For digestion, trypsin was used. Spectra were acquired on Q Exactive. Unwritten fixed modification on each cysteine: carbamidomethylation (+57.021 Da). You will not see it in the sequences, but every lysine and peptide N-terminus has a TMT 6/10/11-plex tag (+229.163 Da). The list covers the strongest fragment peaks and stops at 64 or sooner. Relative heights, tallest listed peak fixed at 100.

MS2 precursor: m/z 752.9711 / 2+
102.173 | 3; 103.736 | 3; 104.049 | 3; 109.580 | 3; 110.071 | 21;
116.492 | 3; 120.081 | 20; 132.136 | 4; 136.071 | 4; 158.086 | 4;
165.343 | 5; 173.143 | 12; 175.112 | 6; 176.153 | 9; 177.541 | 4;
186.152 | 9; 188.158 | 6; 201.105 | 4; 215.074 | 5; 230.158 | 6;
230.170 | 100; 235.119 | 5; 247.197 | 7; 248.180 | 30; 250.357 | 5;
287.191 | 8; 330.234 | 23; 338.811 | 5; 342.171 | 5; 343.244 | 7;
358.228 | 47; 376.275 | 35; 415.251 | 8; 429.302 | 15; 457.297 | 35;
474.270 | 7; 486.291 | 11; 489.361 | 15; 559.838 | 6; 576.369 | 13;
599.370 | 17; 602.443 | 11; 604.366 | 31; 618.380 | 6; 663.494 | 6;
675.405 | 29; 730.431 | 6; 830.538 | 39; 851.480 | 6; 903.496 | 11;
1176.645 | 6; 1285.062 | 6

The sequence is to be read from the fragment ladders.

Since the precursor at m/z 752.9711 has charge 2+, its neutral mass is 1503.928 Da.

The y ladder begins at 19.018 (water plus a proton) and is read from the C-terminus:
y1 376.275: +357.257 = K(+229.16)
y2 489.361: +113.086 = L/I
y3 602.443: +113.082 = L/I
y5 830.538: +228.095 = perhaps D + L/I, or E + V, or M + P, or N + N (order unknown)
Whole peptide (MH+) minus the last y ion: 674.40 = an unread stretch

Start at 1.007 (a proton) and follow the b series from the N-terminus:
b1 358.228: +357.221 = Q with the terminal +229.16
b2 457.297: +99.069 = V
b3 604.366: +147.069 = F
b4 675.405: +71.039 = A
b6 903.496: +228.091 = perhaps M + P, or N + N (order unknown)
Spacing between the final b ion and MH+ minus water: 583.43 = an unread stretch

These singly charged ions give only part of the sequence: QVFA[228.091]LLK. Leu and Ile weigh the same, so both are written L.

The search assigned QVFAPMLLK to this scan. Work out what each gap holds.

- PM: calculated 228.093, observed 228.091
Its calculated mass is 1503.925 Da, and the precursor gives 1503.928.

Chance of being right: 99%
Peaks accounted for:
- imm F, 120.081
- tag ion, 230.170
- a1, 330.234
- b1, 358.228
- y1, 376.275
- a2, 429.302
- b2, 457.297
- y2, 489.361
- a3, 576.369
- y3, 602.443
- b3, 604.366
- b4, 675.405
- y5, 830.538
- b6, 903.496